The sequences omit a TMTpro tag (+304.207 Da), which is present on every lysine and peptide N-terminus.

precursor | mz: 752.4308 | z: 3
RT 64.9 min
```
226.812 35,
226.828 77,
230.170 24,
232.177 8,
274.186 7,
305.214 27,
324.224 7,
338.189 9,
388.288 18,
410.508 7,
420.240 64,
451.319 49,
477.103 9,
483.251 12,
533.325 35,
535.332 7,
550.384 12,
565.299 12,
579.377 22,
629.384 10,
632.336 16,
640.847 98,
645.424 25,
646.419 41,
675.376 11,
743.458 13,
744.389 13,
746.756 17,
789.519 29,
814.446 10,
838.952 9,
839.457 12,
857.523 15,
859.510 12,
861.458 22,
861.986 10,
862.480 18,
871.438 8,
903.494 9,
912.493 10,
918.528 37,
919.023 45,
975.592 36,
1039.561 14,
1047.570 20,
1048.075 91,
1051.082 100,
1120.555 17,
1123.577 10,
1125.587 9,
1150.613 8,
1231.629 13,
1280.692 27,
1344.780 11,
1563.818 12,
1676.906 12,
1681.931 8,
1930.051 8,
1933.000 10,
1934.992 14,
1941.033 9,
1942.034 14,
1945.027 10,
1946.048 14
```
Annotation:
640.847: b8(2+)
420.240: b1
451.319: y1
919.023: y12(2+) M+1
918.528: y12(2+)
975.592: y5
533.325: b2
789.519: y4
1280.692: b8
305.214: tag ion
579.377: y2
746.756: p-NH3(3+)
632.336: b8-NH3(2+)
743.458: b4
1676.906: b11
839.457: b11(2+) M+1
1563.818: b10
861.986: y11(2+)
838.952: b11(2+)
Plausible peptides:
* DLPIHREDWPIQK, firm
Molecular formula: C91[13C]14H165N23[15N]4O27 | Precursor error: -0.6 ppm | Bonds covered: 8 of 12 | Observed mass: 2254.271 Da | Residues the ladder does not order: P3-I4, H5-D8

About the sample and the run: Material from Bdellovibrio bacteriovorus HD100 was analysed. Proteolysis was carried out with trypsin. Run on Orbitrap Fusion Lumos.